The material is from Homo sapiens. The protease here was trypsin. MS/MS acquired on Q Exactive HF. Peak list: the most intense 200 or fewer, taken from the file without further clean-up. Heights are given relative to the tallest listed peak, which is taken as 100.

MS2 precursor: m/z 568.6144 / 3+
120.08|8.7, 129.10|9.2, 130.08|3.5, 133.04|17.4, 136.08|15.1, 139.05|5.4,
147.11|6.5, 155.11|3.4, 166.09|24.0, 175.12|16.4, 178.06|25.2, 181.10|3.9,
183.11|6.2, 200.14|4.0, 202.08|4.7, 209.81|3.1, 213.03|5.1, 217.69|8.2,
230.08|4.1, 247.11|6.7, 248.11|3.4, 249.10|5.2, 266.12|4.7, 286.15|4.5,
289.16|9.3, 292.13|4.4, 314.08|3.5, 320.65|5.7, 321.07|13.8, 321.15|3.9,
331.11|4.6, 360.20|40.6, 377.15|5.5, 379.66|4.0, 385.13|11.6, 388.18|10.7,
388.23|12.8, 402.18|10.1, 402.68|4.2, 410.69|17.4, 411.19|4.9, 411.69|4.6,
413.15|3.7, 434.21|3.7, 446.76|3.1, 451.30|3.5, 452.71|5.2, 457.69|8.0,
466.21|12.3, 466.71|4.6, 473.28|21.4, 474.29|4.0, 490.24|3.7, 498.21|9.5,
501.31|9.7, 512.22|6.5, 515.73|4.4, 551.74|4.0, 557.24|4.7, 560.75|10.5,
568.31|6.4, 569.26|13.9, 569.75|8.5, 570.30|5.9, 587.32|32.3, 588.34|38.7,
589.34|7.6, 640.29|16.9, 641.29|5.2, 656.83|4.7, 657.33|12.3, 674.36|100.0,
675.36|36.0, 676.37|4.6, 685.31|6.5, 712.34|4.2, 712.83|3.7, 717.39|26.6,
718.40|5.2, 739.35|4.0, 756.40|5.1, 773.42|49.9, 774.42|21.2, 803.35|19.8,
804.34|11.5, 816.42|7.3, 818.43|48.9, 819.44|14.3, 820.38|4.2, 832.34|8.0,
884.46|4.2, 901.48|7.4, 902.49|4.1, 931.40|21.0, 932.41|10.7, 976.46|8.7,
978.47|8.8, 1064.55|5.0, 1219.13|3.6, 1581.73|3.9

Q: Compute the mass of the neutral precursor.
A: 1702.821 Da, calculated as (m/z − 1.00728) × 3.

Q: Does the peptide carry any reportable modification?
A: Yes; oxidation on M2.

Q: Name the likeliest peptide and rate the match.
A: VM(ox)QHQYQVSNLGQR
Conf.: 0.99

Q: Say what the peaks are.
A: 175.12 y1, 360.20 y3, 473.28 y4, 587.32 y5, 674.36 y6, 773.42 y7, 901.48 y8, 1064.55 y9, 247.11 b2, 512.22 b4, 640.29 b5, 320.65 b5^2, 803.35 b6, 402.18 b6^2, 931.40 b7, 466.21 b7^2, 515.73 b8^2, 286.15 y2-NH3, 570.30 y5-NH3, 657.33 y6-NH3, 756.40 y7-NH3, 884.46 y8-NH3, 656.83 y11-NH3^2, 183.11 b2-CH4SO, 739.35 b6-CH4SO, 457.69 b7-NH3^2, 202.08 internal-SN, 266.12 internal-QH, 292.13 internal-QY, 136.08 immonium Y, 321.15 b5^2 M+1, 402.68 b6^2 M+1, 466.71 b7^2 M+1, 474.29 y4 M+1, 641.29 b5 M+1, 675.36 y6 M+1, 676.37 y6 M+2, 774.42 y7 M+1, 902.49 y8 M+1, 932.41 b7 M+1

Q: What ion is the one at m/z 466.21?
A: m/z 466.21 is identified as b7^2, representing the first 7 residues (VMQHQYQ), charge 2+.

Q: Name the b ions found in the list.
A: b2, b4, b5, b6, b7 and b8.